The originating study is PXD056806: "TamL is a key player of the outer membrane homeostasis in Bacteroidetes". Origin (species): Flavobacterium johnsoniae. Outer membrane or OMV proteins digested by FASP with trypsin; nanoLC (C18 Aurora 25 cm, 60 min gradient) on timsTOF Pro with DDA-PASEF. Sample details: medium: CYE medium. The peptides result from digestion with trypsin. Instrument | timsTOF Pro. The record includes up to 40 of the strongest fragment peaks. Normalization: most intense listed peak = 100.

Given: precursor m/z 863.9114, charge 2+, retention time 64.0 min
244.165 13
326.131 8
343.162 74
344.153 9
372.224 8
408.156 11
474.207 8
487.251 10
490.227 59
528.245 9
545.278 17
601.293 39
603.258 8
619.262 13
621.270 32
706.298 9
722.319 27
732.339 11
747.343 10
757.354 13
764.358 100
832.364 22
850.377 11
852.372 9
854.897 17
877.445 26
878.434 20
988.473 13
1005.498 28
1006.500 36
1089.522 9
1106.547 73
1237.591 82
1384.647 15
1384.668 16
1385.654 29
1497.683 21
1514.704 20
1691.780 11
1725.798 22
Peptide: NVEFMTQIYNDQPK
Certainty: firm
Calculated mass: 1725.8032 Da | Precursor error: +2.9 ppm | Matched intensity: 72% | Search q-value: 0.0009 | Termini: one end was not made by the enzyme | Order not fixed by the main ion series: N1-V2, P13-K14
Ion assignments: 244.165 -> y2, 326.131 -> b3-NH3, 343.162 -> b3, 372.224 -> y3, 408.156 -> EFM internal, 487.251 -> y4, 490.227 -> b4, 601.293 -> y5, 603.258 -> b5-H2O, 621.270 -> b5, 722.319 -> b6, 757.354 -> y12²⁺, 764.358 -> y6, 832.364 -> b7-H2O, 850.377 -> b7, 854.897 -> p-H2O²⁺, 877.445 -> y7, 988.473 -> y8-NH3, 1005.498 -> y8, 1089.522 -> y9-NH3, 1106.547 -> y9, 1237.591 -> y10, 1384.647 -> y11